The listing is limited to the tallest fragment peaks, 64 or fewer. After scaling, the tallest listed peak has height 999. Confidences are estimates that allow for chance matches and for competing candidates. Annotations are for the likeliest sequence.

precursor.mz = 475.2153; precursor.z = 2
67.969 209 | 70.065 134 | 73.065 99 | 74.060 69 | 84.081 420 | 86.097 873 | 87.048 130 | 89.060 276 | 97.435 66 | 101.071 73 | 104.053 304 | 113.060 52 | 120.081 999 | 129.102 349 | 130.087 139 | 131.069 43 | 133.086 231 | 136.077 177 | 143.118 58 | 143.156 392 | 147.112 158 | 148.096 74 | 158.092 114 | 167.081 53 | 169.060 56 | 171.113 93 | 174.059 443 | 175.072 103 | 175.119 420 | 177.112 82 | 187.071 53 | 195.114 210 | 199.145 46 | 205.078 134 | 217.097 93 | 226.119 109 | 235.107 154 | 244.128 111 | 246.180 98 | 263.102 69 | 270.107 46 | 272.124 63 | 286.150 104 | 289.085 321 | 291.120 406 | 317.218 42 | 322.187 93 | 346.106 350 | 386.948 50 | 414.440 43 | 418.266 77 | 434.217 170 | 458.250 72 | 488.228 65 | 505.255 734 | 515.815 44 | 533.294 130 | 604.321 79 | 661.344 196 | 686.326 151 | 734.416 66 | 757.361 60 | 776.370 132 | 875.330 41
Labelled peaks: imm. Q (101.071) | imm. M (104.053) | y1-NH3+ (158.092) | b1+ (174.059) | y1+ (175.119) | int DGV (272.124) | y2-NH3+ (286.150) | b2+ (289.085) | b3+ (346.106) | y3+ (434.217) | y4-NH3+ (488.228) | y4+ (505.255) | y5+ (604.321) | y6+ (661.344) | y7+ (776.370)
Interpretation: [+42.0106]-MDGVAMQR (prob. 0.99)
Elemental formula: C37H64N12O13S2 | Calculated monoisotopic mass: 948.4157 Da | Mass error: +0.3 ppm | Bond coverage: 6 of 7 | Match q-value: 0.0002

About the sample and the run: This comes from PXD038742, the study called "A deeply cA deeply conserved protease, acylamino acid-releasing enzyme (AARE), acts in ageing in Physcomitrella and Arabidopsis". Conditions of this sample: organism: Physcomitrella patens. The proteins underwent trypsin digestion. The mass spectrometer was Q Exactive.